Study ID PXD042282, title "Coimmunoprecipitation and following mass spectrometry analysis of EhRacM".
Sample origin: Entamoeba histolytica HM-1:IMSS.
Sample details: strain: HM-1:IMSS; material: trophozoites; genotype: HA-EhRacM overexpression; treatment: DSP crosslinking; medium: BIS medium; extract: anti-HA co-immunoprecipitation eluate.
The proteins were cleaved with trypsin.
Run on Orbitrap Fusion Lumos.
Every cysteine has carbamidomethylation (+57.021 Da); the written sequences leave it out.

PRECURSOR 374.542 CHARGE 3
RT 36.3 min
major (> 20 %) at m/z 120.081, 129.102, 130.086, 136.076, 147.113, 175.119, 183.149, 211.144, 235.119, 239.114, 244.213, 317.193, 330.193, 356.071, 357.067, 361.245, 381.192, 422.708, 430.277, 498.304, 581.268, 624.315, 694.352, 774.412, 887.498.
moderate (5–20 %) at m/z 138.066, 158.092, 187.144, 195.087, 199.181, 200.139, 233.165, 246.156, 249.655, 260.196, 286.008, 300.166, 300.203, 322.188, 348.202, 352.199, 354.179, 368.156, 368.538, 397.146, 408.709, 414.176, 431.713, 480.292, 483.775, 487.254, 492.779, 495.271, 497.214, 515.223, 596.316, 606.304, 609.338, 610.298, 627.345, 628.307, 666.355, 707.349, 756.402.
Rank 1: HPLFEHTLK (99%)
Explained intensity: 61%
Bond coverage: 8 of 8
Protein: Glycosyltransferase, putative (EHI_085980, C4M353)
Protein's organism: Entamoeba histolytica
Neutral mass: 1120.604 Da
Residues the ladder does not order: none
Peak identities:
- int(PL-CO), 183.149
- y1, 147.113
- y1-H2O, 129.102
- y1-NH3, 130.086
- imm. F, 120.081
- y6, 774.412
- b2, 235.119
- y7, 887.498
- b7-H2O 2+, 422.708
- b5, 624.315
- y4, 498.304
- int(PL), 211.144
- b3-H2O, 330.193
- y3, 361.245
- b6 2+, 381.192
- int(HT), 239.114
- y4 2+, 249.655
- y4-H2O, 480.292
- y8 2+, 492.779
- y2, 260.196
- b4, 495.271
- b5-H2O, 606.304
- b3, 348.202
- y5, 627.345
- b7 2+, 431.713
- y6-H2O, 756.402
- parent-H2O 3+, 368.538
- int(FEH), 414.176
- int(HTL), 352.199
- y5-H2O, 609.338
- a5, 596.316
- int(PLFE), 487.254
- int(FEHT), 515.223
- int(EHT), 368.156
- y8-H2O 2+, 483.775